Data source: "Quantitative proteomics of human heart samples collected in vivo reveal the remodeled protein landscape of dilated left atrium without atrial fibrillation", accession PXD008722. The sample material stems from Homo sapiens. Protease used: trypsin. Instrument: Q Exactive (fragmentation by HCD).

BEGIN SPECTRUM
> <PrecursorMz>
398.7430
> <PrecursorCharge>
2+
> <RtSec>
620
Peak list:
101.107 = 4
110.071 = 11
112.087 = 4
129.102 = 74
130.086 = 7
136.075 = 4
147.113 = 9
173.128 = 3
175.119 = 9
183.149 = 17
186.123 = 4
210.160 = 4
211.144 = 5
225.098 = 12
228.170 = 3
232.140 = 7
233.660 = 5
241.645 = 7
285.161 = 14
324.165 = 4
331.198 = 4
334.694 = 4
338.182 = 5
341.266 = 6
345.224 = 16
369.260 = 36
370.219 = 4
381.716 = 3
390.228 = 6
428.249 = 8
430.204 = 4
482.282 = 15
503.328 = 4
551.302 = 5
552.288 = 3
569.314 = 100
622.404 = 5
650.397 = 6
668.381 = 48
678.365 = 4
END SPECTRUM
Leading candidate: KVSHIGR (confidence 0.99)
Mods: none
Formula: C34H61N13O9
Error: -0.1 ppm
Matched intensity: 58%
Backbone bonds with an ion: 6 of 6
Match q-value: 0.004
Precursor neutral mass: 795.471 Da
Assignments: [(101.107, "a(1)+"), (110.071, "Imm-H"), (112.087, "Imm-R-NH3"), (175.119, "y(1)+"), (210.160, "b(2)-H2O+"), (211.144, "b(2)-NH3+"), (225.098, "internal SH"), (228.170, "b(2)+"), (232.140, "y(2)+"), (241.645, "y(4)++"), (285.161, "y(5)++"), (324.165, "internal VSH"), (334.694, "y(6)++"), (338.182, "internal SHI"), (345.224, "y(3)+"), (390.228, "parent-NH3++"), (482.282, "y(4)+"), (551.302, "y(5)-H2O+"), (552.288, "y(5)-NH3+"), (569.314, "y(5)+"), (668.381, "y(6)+")]